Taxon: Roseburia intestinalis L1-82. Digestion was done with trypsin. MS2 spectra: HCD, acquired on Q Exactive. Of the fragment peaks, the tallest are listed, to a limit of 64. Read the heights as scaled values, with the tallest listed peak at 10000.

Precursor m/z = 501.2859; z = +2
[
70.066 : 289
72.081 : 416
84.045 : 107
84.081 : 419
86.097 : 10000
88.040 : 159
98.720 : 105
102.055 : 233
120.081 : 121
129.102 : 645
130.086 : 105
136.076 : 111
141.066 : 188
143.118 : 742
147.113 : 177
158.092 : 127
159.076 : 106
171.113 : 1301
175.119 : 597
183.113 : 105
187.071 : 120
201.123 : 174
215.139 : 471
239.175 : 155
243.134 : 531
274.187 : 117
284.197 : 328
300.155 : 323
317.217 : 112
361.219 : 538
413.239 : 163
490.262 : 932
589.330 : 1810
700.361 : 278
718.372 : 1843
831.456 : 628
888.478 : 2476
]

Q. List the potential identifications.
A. IGLEVESVR 99%

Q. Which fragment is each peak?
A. 175.119 [y1] | 274.187 [y2] | 361.219 [y3] | 490.262 [y4] | 589.330 [y5] | 718.372 [y6] | 831.456 [y7] | 888.478 [y8] | 171.113 [b2] | 284.197 [b3] | 413.239 [b4] | 158.092 [y1-17] | 700.361 [y6-18] | 143.118 [a2] | 215.139 [int. LE-28] | 243.134 [int. LE] | 300.155 [int. GLE] | 72.081 [imm. V] | 84.045 [imm. E-18] | 86.097 [imm. L/I] | 102.055 [imm. E]

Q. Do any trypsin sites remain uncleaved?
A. No.

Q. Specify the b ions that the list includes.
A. b2, b3 and b4.